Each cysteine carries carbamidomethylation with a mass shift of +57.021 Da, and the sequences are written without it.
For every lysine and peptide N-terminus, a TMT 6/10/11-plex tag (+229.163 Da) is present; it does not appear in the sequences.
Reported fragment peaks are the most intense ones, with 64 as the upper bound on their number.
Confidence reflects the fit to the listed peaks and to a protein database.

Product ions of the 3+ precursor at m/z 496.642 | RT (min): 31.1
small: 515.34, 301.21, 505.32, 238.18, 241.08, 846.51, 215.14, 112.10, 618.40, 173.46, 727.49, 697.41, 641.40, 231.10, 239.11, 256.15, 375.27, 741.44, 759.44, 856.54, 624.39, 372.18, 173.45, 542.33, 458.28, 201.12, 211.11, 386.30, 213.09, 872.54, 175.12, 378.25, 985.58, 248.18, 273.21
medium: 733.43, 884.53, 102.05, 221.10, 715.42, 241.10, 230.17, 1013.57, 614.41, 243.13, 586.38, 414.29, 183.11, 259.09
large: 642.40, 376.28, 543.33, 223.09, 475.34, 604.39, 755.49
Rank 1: ALEVLEEVK
Reliability: very high
Matched intensity: 82%; Bond coverage: 8 of 8; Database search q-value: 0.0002; Protein match: T-complex protein 1 subunit zeta-2 (CCT6B, Q92526); Location: 130-138; Measured neutral mass: 1486.904 Da; Stretches of unproven order: none
Peak annotations:
- 642.40: b4+
- 376.28: y1+
- 543.33: b3+
- 475.34: y2+
- 604.39: y3+
- 755.49: b5+
- 733.43: y4+
- 884.53: b6+
- 102.05: immonium E
- 715.42: y4-H2O+
- 230.17: whole tag
- 1013.57: b7+
- 614.41: a4+
- 243.13: int. LE
- 586.38: y3-H2O+
- 414.29: b2+
- 259.09: int. EE
- 515.34: a3+
- 301.21: b1+
- 238.18: y2++
- 241.08: int. EE-H2O
- 846.51: y5+
- 215.14: int. LE-CO
- 727.49: a5+
- 231.10: int. EE-CO
- 856.54: a6+
- 624.39: b4-H2O+
- 372.18: int. LEE
- 386.30: a2+
- 985.58: a7+
- 273.21: a1+

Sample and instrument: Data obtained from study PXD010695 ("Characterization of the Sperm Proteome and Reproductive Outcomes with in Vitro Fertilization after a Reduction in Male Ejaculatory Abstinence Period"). Organism(s): Homo sapiens. Sample conditions: material: sperm from semen; clinical group: normal. The digestion used trypsin. How were the spectra acquired? On Orbitrap Fusion, using HCD.